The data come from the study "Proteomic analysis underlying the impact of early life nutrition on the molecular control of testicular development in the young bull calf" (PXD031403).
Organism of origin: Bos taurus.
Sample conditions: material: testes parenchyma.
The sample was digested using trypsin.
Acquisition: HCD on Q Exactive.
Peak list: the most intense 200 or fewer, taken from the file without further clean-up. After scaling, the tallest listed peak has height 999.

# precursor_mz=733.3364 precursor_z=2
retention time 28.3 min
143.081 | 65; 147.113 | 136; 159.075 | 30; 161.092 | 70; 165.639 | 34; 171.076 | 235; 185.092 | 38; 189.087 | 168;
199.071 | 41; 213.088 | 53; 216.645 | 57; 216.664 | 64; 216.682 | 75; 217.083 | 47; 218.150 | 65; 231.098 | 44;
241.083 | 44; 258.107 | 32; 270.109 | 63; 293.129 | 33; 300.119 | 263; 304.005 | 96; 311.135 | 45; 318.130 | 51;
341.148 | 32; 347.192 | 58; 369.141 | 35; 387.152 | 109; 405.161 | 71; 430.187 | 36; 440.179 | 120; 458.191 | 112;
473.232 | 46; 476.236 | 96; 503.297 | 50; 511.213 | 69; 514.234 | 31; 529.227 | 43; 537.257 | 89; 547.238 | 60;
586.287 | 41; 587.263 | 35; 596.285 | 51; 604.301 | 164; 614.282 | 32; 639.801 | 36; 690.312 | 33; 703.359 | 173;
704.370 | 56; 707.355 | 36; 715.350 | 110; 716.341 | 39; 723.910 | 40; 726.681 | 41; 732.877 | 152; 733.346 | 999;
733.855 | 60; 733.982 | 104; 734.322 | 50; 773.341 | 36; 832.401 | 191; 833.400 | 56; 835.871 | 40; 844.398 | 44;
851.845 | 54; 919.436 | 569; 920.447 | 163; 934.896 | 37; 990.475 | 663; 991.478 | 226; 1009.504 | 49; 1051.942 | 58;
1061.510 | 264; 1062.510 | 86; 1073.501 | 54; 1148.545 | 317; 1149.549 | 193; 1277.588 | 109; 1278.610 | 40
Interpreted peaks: 990.475 y9+; 919.436 y8+; 1148.545 y11+; 1061.510 y10+; 300.119 b3-H2O+; 171.076 b2-H2O+; 991.478 y9+ isotope; 1149.549 y11+ isotope; 832.401 y7+; 703.359 y6+; 189.087 b2+; 920.447 y8+ isotope; 147.113 y1+; 458.191 b5-H2O+; 1277.588 y12+; 387.152 b4-H2O+; 476.236 y4+; 1062.510 y10+ isotope; 405.161 b4+; 161.092 a2+; 143.081 int(AA); 218.150 y2+; 547.238 b6+; 347.192 y3+; 833.400 y7+ isotope; 213.088 int(TE-H2O); 318.130 b3+; 217.083 int(ES); 231.098 int(TE); 529.227 b6-H2O+; 199.071 int(ES-H2O); 586.287 y5-H2O+; 587.263 y5-NH3+; 258.107 int(QE); 159.075 int(SA)
Likeliest peptide: STESAASEVQEEAK
Confidence: 99%
Mods: none | Theoretical neutral mass: 1464.6580 Da | Bonds covered: 11 of 13 | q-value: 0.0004 | From protein: A-kinase anchoring protein 12 (AKAP12, A0A3Q1MSB2) | Residues: 620-633 | Neutral mass: 1464.658 Da | Specificity: one end was not made by the enzyme